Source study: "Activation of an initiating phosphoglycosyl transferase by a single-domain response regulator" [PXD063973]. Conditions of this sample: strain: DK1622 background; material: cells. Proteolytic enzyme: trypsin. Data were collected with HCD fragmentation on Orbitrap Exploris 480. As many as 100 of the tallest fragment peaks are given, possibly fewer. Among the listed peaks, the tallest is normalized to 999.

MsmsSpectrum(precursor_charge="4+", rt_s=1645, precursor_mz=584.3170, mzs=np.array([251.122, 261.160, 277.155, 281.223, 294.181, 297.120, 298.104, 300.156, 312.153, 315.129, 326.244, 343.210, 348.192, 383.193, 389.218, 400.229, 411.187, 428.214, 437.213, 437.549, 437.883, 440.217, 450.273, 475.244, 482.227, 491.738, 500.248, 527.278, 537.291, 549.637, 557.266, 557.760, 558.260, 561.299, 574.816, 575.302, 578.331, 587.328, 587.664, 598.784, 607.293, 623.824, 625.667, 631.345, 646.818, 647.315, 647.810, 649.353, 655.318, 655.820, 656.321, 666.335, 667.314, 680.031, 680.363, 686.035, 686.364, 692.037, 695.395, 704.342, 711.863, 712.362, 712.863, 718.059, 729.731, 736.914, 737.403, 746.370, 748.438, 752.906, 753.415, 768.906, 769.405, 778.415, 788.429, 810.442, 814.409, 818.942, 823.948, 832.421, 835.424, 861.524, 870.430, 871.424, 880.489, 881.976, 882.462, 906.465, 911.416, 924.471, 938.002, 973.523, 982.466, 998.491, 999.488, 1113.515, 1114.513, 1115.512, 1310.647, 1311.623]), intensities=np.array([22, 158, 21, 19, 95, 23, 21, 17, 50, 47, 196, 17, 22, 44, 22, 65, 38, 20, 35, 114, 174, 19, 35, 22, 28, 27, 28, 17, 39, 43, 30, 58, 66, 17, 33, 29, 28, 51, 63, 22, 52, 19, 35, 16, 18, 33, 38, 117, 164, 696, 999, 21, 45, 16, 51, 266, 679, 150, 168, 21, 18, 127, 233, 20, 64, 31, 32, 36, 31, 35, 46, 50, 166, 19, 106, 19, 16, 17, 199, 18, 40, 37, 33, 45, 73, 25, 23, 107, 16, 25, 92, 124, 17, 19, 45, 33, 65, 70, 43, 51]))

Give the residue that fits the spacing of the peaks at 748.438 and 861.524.
The step is 113.086; leucine or isoleucine (L/I) has residue mass 113.084 and matches it.

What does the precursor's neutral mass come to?
Multiplying (m/z − 1.00728) by 4 gives a neutral mass of 2333.239 Da.

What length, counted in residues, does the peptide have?
Length: 21 residues.

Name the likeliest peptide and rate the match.
FLQADIAADKREDLGLQGVFK
Estimated confidence: 0.99
Alternatives: n/a

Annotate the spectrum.
294.18: y2 +FK
450.27: y4 +GV
578.33: y5 +Q
748.44: y7 +GL
861.52: y8 +L
631.35: y11^2+ +RED
695.40: y12^2+ +K
752.91: y13^2+ +D
788.43: y14^2+ +A
823.95: y15^2+ +A
549.64: y15^3+
880.49: y16^2+ +I
587.33: y16^3+
938.00: y17^2+ +D
625.67: y17^3+
973.52: y18^2+ +A
649.35: y18^3+
692.04: y19^3+ +Q
729.73: y20^3+ +L
261.16: b2 +FL
389.22: b3 +Q
537.29: b10^2+
277.16: y2-17
561.30: y5-17
557.27: b5-18
558.26: b5-17
300.16: int ADI
315.13: int QAD
428.21: int LQAD
587.66: y16^3+ M+1
Probable co-eluting peptide: LVILPVDQGFEHGPAR/3 at m/z 583.32, with b3 326.24, y3 343.21, y4 400.23, y6 666.34, y10 1113.52